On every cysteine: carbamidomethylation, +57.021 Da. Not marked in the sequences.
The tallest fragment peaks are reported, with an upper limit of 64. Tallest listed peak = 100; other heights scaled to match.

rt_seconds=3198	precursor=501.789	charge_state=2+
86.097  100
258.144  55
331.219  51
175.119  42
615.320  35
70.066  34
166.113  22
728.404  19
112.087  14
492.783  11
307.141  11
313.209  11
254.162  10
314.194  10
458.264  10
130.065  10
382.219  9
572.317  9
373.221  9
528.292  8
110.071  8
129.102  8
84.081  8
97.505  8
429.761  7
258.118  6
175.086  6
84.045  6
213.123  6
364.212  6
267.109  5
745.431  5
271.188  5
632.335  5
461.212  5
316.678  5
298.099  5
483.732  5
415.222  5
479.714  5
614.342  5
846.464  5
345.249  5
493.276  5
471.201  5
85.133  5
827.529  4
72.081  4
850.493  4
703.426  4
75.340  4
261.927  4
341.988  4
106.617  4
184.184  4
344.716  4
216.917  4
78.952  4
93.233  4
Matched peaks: 175.119 = y1 +R, 331.219 = y2 +R, 316.678 = y5²⁺ +SVD, 745.431 = y6 +L, 373.221 = y6²⁺, 429.761 = y7²⁺ +L, 258.144 = b3 +SGL, 458.264 = b5 +LS, 313.209 = y2-H2O, 314.194 = y2-NH3, 528.292 = y4-NH3, 614.342 = y5-H2O, 615.320 = y5-NH3, 728.404 = y6-NH3, 364.212 = y6-H2O²⁺, 492.783 = prec-H2O²⁺, 493.276 = prec-NH3²⁺, 72.081 = immonium V, 86.097 = immonium L/I, 112.087 = immonium R-NH3
Candidate peptides:
1. SGLLSVDRR (confident, 99%)
Elemental formula: C41H75N15O14; Theoretical neutral mass: 1001.5618 Da; Matched intensity: 61%; Bonds covered: 6 of 8; Order taken from the database: S1-G2, V6-D7

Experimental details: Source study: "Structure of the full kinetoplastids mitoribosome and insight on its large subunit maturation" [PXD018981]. Organisms in this study: Leishmania tarentolae and Trypanosoma cruzi cruzi. The peptides result from digestion with trypsin. The experiment used Q Exactive as its mass spectrometer.